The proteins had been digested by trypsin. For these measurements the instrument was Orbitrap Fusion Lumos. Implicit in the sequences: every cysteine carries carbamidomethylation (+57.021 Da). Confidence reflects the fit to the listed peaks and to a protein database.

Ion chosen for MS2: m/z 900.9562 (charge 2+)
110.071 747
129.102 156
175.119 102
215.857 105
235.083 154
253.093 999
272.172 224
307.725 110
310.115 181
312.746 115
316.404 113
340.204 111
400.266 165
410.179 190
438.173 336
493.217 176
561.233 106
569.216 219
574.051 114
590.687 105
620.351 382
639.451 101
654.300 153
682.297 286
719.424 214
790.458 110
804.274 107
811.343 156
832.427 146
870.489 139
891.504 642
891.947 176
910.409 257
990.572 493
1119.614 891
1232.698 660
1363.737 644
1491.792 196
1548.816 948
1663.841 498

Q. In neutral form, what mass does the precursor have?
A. 1799.898 Da, i.e. (m/z − 1.00728) × 2.

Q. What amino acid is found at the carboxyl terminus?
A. R (arginine).

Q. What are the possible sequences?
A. HN(deam)GQMLEVTAVGYKPR (confidence 99%)

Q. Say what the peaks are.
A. 253.093: b2+; 1548.816: y14+; 1119.614: y10+; 110.071: imm(H); 1232.698: y11+; 1363.737: y12+; 891.504: y8+; 1663.841: y15+; 990.572: y9+; 620.351: y5+; 438.173: b4+; 682.297: b6+; 910.409: b8+; 272.172: y2+; 569.216: b5+; 719.424: y6+; 1491.792: y13+; 410.179: a4+; 310.115: b3+; 891.947: parent-H2O++; 400.266: y3+; 811.343: b7+; 235.083: b2-H2O+; 654.300: a6+; 832.427: y15++; 790.458: y7+; 175.119: y1+

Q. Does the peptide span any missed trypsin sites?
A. No site was missed.

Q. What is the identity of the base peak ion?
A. Ion b2+ is the peak at m/z 253.093: the first 2 residues (HN), charge 1+.